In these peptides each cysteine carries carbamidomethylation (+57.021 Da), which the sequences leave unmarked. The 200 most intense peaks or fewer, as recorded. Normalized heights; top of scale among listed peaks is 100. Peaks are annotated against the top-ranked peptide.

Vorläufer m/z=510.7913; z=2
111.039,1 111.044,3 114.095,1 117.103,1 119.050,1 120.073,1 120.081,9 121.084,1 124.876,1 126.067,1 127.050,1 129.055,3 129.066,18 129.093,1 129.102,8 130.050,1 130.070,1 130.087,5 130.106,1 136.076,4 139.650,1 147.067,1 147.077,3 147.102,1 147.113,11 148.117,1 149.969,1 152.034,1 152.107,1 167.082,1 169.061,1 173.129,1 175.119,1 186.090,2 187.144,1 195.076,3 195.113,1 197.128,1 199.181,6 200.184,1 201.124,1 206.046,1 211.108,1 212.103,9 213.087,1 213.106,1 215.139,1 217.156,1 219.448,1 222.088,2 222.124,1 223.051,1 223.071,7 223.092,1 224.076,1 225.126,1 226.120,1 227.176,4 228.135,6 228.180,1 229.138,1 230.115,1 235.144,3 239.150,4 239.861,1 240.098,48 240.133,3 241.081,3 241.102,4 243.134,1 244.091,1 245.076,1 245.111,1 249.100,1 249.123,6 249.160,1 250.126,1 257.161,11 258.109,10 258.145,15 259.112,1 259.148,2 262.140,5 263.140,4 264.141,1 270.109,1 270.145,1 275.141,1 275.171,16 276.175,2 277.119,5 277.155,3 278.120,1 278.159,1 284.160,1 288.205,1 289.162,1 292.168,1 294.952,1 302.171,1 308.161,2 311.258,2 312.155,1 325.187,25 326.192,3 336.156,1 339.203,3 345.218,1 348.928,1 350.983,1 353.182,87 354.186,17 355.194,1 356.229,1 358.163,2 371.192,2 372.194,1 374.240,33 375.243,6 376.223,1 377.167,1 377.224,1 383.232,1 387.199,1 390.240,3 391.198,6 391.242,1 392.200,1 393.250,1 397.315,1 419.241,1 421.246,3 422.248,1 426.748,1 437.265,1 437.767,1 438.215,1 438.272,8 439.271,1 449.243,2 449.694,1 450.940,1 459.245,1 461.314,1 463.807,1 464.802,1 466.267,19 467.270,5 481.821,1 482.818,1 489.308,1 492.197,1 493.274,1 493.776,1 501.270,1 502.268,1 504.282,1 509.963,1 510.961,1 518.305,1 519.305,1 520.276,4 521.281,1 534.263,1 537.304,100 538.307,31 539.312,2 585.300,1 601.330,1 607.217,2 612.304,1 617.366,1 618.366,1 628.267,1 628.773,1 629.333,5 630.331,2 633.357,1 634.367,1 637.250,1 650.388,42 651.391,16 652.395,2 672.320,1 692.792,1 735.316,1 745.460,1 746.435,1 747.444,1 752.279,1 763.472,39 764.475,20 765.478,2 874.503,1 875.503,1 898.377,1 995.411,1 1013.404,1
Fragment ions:
| m/z | ion |
|---|---|
| 147.113 | y1 |
| 275.171 | y2 |
| 374.240 | y3 |
| 537.304 | y4 |
| 650.388 | y5 |
| 763.472 | y6 |
| 258.109 | b2 |
| 371.192 | b3 |
| 129.102 | y1-H2O |
| 130.087 | y1-NH3 |
| 257.161 | y2-H2O |
| 258.145 | y2-NH3 |
| 356.229 | y3-H2O |
| 520.276 | y4-NH3 |
| 633.357 | y5-NH3 |
| 874.503 | y7-NH3 |
| 240.098 | b2-H2O |
| 241.081 | b2-NH3 |
| 353.182 | b3-H2O |
| 466.267 | b4-H2O |
| 629.333 | b5-H2O |
| 230.115 | a2 |
| 199.181 | internal LL-CO |
| 227.176 | internal LL |
| 228.135 | internal VQ |
| 235.144 | internal YV-CO |
| 249.160 | internal LY-CO |
| 263.140 | internal YV |
| 277.155 | internal LY |
| 376.223 | internal LYV |
| 390.240 | internal LLY |
| 391.198 | internal YVQ |
| 489.308 | internal LLYV |
| 504.282 | internal LYVQ |
| 136.076 | immonium Y |
| 148.117 | y1 M+1 |
| 200.184 | internal LL-CO M+1 |
| 228.180 | internal LL M+1 |
| 229.138 | internal VQ M+1 |
| 241.102 | b2-H2O M+1 |
| 259.112 | b2 M+1 |
| 259.148 | y2-NH3 M+1 |
| 264.141 | internal YV M+1 |
| 276.175 | y2 M+1 |
| 278.159 | internal LY M+1 |
| 354.186 | b3-H2O M+1 |
| 372.194 | b3 M+1 |
| 375.243 | y3 M+1 |
| 377.224 | internal LYV M+1 |
| 391.242 | internal LLY M+1 |
| 392.200 | internal YVQ M+1 |
| 467.270 | b4-H2O M+1 |
| 521.281 | y4-NH3 M+1 |
| 538.307 | y4 M+1 |
| 539.312 | y4 M+2 |
| 630.331 | b5-H2O M+1 |
| 651.391 | y5 M+1 |
| 652.395 | y5 M+2 |
| 764.475 | y6 M+1 |
| 765.478 | y6 M+2 |
| 875.503 | y7-NH3 M+1 |
Shortlist:
1) EQLLYVQK (99%)
Mass error: +2.8 ppm; Explained intensity: 77%; From protein: Protein SFI1 homolog (SFI1, A8K8P3)

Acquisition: Taxonomy: Homo sapiens. Proteins were proteolysed with trypsin. Fragmentation: HCD.